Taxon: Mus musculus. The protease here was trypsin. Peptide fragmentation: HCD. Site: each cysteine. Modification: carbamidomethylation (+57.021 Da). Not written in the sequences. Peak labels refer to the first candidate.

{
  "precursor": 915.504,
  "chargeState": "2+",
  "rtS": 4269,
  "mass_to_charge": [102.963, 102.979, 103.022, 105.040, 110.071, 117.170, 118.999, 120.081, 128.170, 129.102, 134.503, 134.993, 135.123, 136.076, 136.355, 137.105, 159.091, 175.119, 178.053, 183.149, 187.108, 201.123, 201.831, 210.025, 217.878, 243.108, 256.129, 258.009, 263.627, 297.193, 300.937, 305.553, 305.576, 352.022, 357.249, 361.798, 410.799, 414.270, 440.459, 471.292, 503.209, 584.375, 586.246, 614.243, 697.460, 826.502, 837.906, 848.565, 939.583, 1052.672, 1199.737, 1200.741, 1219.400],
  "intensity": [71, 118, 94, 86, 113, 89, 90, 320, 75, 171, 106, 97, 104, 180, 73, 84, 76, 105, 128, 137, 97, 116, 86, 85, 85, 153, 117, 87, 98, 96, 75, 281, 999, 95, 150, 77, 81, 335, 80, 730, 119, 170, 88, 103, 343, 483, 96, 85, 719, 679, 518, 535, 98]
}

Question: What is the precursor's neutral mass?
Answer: M = (m/z − 1.00728) × 2 = 1828.993 Da.

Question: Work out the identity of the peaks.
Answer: y5+ (471.292) | y9+ (939.583) | y10+ (1052.672) | y11+ isotope (1200.741) | y11+ (1199.737) | y8+ (826.502) | y7+ (697.460) | y4+ (414.270) | Imm-F (120.081) | y1-H2O+ (129.102) | y6+ (584.375) | internal NQ (243.108) | y3+ (357.249) | b5+ (503.209) | b3-H2O+ (256.129) | b6-NH3+ (614.243) | b2+ (187.108)

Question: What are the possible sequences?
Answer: {"VSSDNQFLLELIGGPLK": "near certain"}

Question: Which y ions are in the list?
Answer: y3, y4, y5, y6, y7, y8, y9, y10 and y11.